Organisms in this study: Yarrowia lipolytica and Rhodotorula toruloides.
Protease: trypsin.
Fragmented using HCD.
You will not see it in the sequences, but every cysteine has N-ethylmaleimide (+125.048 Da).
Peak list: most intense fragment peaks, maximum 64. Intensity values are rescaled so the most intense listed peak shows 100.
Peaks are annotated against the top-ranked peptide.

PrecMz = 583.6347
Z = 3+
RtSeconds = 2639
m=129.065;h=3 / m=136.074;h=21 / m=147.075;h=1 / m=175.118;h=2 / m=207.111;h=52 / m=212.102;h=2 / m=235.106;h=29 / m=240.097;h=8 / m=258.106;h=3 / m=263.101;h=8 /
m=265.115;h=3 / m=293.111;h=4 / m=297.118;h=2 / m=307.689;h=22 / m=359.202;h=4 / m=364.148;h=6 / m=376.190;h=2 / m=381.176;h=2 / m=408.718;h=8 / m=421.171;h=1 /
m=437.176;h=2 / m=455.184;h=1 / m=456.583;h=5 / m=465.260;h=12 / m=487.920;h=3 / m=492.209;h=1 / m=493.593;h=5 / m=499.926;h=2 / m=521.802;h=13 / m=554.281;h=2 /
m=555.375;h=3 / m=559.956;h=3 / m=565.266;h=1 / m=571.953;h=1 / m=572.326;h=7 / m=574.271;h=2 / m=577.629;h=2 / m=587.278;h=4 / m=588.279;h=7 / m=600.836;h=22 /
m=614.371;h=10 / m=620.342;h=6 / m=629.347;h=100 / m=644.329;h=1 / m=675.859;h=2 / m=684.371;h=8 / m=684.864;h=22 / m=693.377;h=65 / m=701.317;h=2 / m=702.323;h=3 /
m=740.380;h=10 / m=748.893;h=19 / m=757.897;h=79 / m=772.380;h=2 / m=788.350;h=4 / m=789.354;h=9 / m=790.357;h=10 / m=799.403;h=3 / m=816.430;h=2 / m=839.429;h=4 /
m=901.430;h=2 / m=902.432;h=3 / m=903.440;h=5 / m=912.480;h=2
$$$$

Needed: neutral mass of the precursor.
1747.882 Da, the result of (m/z minus 1.00728) times 3.

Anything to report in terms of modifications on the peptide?
Negative.

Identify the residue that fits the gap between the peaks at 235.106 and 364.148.
The step is 129.042; glutamate (E) has residue mass 129.043 and matches it.

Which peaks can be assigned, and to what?
y1 +R 175.118; y3 +PS 359.202; y5 +VR 614.371; y5++ 307.689; y7 +SD 816.430; y7++ 408.718; y8++ +I 465.260; y9++ +L 521.802; y10++ +T 572.326; y11++ +G 600.836; y12++ +G 629.347; y13++ +Q 693.377; y14++ +E 757.897; y15++ +Y 839.429; y15+++ 559.956; b2 +AY 235.106; b3 +E 364.148; b4 +Q 492.209; y7-NH3 799.403; y8-NH3 912.480; y12-H2O++ 620.342; y13-H2O++ 684.371; y13-NH3++ 684.864; y14-H2O++ 748.893; a2 207.111; prec-H2O+++ 577.629; internal-EQ-H2O 240.097; internal-EQ 258.106; internal-YE 293.111; internal-YEQ 421.171; imm Y 136.074

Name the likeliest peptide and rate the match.
AYEQGGTLISDVRPSR
Confidence: secure
Lower-ranked matches: none in contention
Further peaks fit a co-eluting peptide: DFLSNPDAER [z=2] - b2 263.101; y5 587.278; y6 701.317; y7 788.350; y8 901.430